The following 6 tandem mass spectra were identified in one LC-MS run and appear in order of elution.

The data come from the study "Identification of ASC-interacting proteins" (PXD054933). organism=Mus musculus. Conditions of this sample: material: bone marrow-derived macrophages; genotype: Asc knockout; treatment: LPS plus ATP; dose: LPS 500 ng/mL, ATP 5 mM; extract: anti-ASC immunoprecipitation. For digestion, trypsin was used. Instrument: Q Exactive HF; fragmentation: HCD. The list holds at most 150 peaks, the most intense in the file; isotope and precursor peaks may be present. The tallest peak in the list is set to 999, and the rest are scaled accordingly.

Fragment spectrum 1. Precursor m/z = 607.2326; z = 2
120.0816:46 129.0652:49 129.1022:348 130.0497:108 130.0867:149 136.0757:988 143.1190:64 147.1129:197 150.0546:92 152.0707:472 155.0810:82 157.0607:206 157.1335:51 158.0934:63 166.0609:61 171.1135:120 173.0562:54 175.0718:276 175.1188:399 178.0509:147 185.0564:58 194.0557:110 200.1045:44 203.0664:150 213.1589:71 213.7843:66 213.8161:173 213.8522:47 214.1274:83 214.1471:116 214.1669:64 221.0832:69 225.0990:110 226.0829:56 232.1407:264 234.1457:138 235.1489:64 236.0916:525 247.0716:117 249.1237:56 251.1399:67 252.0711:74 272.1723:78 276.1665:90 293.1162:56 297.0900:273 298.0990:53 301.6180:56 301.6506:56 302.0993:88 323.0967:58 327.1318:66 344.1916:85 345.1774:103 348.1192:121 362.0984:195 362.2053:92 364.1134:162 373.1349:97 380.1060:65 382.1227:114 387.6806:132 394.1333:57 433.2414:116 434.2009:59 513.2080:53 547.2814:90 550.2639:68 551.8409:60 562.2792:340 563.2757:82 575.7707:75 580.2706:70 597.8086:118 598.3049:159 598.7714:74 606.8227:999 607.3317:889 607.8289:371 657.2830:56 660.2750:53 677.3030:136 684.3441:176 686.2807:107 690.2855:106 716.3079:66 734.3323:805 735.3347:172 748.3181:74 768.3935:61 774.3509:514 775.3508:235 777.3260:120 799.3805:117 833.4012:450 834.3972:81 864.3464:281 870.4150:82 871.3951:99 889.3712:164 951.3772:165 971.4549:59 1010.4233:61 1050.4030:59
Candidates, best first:
#1 YC[+58.0055]DPDSYHR (prob. 90%)
Fragment matches:
ion	m/z
Y immonium	136.08
y1-17	158.09
y1	175.12
a2	297.09
y6(2+)	387.68
y4	562.28
y5-17	660.28
y5	677.30
y6	774.35
y6 M+1	775.35
y7	889.37
y8	1050.40

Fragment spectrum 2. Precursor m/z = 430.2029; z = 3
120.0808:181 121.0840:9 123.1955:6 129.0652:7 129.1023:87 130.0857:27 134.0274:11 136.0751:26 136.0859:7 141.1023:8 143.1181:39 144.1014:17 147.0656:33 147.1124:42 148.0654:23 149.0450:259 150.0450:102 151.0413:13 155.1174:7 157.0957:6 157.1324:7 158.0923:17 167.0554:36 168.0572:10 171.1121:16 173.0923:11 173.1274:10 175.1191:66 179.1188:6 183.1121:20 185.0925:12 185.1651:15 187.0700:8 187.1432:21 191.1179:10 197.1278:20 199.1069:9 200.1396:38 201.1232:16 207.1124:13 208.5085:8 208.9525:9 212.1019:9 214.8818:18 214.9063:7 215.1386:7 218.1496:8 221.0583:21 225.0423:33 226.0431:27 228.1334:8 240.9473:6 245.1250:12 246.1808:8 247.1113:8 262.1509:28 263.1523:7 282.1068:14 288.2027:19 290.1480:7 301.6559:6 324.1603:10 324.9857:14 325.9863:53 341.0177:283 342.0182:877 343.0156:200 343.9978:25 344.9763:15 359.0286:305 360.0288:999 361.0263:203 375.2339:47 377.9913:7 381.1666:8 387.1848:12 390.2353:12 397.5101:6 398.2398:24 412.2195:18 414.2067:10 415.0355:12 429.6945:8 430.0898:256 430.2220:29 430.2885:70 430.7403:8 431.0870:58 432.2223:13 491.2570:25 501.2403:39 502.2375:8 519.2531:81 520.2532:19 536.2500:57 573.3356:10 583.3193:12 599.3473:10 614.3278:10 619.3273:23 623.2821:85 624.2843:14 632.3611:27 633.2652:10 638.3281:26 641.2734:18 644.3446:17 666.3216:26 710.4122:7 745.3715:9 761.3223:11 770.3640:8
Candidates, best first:
#1 RSTSSFSC[+58.0055]LSR (prob. 90%)
Fragment matches:
ion	m/z
F immonium	120.08
F immonium M+1	121.08
y1-17	158.09
y1	175.12
y3-18(2+)	179.12
y2-17	245.13
y2	262.15
y2 M+1	263.15
y3	375.23
b4-18	414.21
b4	432.22
a5	491.26
b5-18	501.24
b5	519.25
b5 M+1	520.25
y4	536.25
y5	623.28
y5 M+1	624.28
a6	638.33
b6	666.32

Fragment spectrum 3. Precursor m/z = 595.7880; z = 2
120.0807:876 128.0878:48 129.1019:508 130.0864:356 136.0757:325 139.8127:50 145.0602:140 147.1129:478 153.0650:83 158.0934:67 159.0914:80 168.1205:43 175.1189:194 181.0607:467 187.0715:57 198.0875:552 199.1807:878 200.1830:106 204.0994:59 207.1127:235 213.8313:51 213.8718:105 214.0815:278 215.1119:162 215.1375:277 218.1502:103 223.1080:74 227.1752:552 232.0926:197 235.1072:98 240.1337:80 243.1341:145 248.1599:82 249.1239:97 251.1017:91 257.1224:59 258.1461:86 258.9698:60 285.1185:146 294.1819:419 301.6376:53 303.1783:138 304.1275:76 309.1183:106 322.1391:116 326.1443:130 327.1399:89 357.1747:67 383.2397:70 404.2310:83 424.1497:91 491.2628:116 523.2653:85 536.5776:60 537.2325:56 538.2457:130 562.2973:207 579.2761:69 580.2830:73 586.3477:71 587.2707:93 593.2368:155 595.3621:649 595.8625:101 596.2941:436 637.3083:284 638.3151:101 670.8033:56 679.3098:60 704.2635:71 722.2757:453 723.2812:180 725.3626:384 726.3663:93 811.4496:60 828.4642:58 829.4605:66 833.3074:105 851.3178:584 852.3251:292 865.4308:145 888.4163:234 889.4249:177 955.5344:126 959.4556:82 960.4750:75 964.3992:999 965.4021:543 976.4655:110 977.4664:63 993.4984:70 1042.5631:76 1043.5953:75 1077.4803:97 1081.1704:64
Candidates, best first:
#1 LLLEEC[+58.0055]EQR (prob. 90%)
Fragment matches:
ion	m/z
y1-17	158.09
y1	175.12
a2	199.18
a2 M+1	200.18
b2	227.18
y2	303.18
parent-17(2+)	587.27
y4	593.24
y5-18	704.26
y5	722.28
y5 M+1	723.28
y6-18	833.31
y6	851.32
y6 M+1	852.33
b7	888.42
b7 M+1	889.42
y7	964.40
y7 M+1	965.40
y8	1077.48

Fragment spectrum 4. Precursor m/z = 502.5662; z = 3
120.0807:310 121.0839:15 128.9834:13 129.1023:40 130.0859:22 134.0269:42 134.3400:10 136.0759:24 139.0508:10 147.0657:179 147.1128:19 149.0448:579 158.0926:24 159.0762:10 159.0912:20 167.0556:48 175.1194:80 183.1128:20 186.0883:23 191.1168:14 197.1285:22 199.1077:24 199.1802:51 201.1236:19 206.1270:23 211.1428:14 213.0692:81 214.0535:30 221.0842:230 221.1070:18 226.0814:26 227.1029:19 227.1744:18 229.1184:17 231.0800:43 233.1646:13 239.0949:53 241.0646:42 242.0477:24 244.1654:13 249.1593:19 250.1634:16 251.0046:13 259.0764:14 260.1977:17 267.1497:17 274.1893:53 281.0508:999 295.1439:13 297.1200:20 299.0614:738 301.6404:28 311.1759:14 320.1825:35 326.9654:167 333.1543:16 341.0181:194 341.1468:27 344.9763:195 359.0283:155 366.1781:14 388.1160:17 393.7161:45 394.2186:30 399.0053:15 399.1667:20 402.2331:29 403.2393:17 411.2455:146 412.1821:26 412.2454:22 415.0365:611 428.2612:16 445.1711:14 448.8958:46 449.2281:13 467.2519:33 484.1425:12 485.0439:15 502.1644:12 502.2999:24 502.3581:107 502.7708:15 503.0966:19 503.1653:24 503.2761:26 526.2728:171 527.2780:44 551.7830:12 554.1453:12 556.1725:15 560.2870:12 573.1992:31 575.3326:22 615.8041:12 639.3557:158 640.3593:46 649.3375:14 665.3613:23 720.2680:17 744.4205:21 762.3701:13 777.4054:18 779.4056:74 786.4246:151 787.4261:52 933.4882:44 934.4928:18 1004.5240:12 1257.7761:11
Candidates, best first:
#1 C[+58.0055]PENAFFLDHVR (prob. 90%)
Fragment matches:
ion	m/z
F immonium	120.08
F immonium M+1	121.08
a1	134.03
y1-17	158.09
y1	175.12
y3(2+)	206.13
a2	231.08
b2-18	241.06
b2	259.08
y2	274.19
y5-18(2+)	311.18
y5(2+)	320.18
internal NAF	333.15
internal PEN	341.15
internal AFF	366.18
b3	388.12
y6(2+)	393.72
y6(2+) M+1	394.22
y3	411.25
internal PENA	412.18
y3 M+1	412.25
y11(3+)	448.90
y11(3+) M+1	449.23
y7(2+)	467.25
b4-18	484.14
y4	526.27
y4 M+1	527.28
b5-17	556.17
b5	573.20
y10-17(2+)	615.80
y5	639.36
y5 M+1	640.36
b6	720.27
y6	786.42
y6 M+1	787.43
y7	933.49
y7 M+1	934.49
y8	1004.52

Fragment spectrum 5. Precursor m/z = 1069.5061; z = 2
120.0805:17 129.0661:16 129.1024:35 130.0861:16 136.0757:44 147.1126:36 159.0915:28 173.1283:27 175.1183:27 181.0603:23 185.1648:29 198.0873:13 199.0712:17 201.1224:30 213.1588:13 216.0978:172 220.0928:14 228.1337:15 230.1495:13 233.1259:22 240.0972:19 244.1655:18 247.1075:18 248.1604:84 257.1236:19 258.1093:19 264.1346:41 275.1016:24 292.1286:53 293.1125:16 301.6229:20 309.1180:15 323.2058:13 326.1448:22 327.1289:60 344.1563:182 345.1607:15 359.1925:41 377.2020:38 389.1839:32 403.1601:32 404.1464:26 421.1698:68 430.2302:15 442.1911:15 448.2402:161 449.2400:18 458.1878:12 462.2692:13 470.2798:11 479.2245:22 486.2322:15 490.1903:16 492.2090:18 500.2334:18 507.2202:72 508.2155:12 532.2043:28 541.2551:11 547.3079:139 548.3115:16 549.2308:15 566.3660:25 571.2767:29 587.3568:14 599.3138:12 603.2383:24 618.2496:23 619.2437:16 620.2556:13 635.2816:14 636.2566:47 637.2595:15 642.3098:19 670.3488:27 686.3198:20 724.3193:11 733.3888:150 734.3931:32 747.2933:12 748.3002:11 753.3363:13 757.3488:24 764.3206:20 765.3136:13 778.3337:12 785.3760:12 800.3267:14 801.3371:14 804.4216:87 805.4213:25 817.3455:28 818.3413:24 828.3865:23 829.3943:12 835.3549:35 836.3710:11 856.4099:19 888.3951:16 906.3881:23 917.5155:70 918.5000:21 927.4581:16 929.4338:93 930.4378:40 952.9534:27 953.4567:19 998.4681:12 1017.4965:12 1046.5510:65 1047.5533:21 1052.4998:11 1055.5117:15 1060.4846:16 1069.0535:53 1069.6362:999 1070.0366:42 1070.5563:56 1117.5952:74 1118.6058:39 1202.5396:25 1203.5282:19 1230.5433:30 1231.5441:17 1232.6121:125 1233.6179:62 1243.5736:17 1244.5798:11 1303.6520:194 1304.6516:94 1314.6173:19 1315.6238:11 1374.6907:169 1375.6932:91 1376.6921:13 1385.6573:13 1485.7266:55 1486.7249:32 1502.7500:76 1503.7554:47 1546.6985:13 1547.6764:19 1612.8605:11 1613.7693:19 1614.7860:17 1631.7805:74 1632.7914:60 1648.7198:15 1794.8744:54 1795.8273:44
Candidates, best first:
#1 SQQYEQAADAELAWVAETK (prob. 99%)
Formula: C93H140N24O34
Calculated mass: 2136.9964 Da
Fragment matches:
ion	m/z
y1-18	129.10
y1-17	130.09
Y immonium	136.08
y1	147.11
W immonium	159.09
b2-18	198.09
b2-17	199.07
b2	216.10
y2-18	230.15
internal EQ-18	240.10
y2	248.16
internal QQ	257.12
internal EQ	258.11
internal QY-28	264.13
internal YE-18	275.10
internal QY	292.13
internal YE	293.11
b3-18	326.14
b3-17	327.13
b3	344.16
b3 M+1	345.16
y3-18	359.19
y3	377.20
internal QYE-18	403.16
internal QYE	421.17
y4-18	430.23
y4	448.24
y4 M+1	449.24
internal LAWV	470.28
a4	479.22
internal WVAE	486.23
b4-17	490.19
internal YEQA	492.21
b4	507.22
y5	547.31
y5 M+1	548.31
internal QQYE	549.23
b5-18	618.25
b5	636.26
b5 M+1	637.26
y6	733.39
y6 M+1	734.39
b6-17	747.29
b6-17 M+1	748.30
b6	764.32
y7	804.42
y7 M+1	805.42
b7-18	817.35
b7-18 M+1	818.34
b7	835.35
b8	906.39
y8	917.52
y17-18(2+)	952.95
y17-18(2+) M+1	953.46
y9	1046.55
y9 M+1	1047.55
y10	1117.60
y10 M+1	1118.61
y11	1232.61
y11 M+1	1233.62
y12	1303.65
y12 M+1	1304.65
y13	1374.69
y13 M+1	1375.69
y13 M+2	1376.69
y14-17	1485.73
y14-17 M+1	1486.72
y14	1502.75
y14 M+1	1503.76
y15-18	1613.77
y15-18 M+1	1614.79
y15	1631.78
y15 M+1	1632.79

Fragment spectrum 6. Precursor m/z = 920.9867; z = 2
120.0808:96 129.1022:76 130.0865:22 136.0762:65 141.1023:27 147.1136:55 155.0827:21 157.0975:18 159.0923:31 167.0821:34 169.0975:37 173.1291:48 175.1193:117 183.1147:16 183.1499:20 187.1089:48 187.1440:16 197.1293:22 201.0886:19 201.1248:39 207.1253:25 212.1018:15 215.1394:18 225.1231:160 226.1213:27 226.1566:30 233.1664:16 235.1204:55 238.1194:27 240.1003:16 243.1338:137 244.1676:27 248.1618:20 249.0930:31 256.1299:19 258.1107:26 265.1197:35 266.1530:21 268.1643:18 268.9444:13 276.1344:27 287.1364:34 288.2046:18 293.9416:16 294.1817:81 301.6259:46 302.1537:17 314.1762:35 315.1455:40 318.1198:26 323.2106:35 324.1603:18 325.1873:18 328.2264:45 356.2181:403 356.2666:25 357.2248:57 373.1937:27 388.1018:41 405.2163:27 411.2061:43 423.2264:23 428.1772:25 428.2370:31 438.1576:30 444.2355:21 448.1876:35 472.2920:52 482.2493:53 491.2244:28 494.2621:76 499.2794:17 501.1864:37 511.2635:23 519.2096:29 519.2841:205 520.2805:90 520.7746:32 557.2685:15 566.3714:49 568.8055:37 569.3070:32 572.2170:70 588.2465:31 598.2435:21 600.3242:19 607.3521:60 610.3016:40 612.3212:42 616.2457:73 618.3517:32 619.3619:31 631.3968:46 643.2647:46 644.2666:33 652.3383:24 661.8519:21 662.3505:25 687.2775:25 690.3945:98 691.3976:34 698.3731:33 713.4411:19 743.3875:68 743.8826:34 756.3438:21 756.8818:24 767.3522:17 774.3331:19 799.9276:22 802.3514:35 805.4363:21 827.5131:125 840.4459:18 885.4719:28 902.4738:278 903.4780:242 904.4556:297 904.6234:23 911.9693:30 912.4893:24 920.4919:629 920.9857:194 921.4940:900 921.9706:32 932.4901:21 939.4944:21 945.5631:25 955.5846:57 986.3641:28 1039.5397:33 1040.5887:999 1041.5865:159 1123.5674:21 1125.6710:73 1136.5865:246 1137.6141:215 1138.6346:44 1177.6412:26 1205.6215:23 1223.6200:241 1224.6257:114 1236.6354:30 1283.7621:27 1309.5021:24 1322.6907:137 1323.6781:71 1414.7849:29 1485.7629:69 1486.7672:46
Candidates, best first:
#1 (ac)-SILYVSPHPDAFPSLR (prob. 99%)
Formula: C86H129N21O24
Calculated mass: 1839.9519 Da
Fragment matches:
ion	m/z
F immonium	120.08
Y immonium	136.08
y1	175.12
a2	215.14
b2-18	225.12
b2	243.13
y2	288.20
a3	328.23
b3	356.22
y3-18	357.22
y4	472.29
y9-18(2+)	511.26
b4	519.28
y9(2+)	520.28
y10(2+)	568.81
y10(2+) M+1	569.31
y11(2+)	612.32
b5	618.35
y12(2+)	661.85
y12(2+) M+1	662.35
y6	690.39
y6 M+1	691.40
y13(2+)	743.39
y13(2+) M+1	743.88
y14(2+)	799.93
y7	805.44
y8	902.47
y8 M+1	903.48
parent-18(2+)	911.97
parent-17(2+)	912.49
parent(2+)	920.99
b8	939.49
y9	1039.54
y10	1136.59
y11-18	1205.62
y11	1223.62
y11 M+1	1224.63
y12	1322.69
y13	1485.76
y13 M+1	1486.77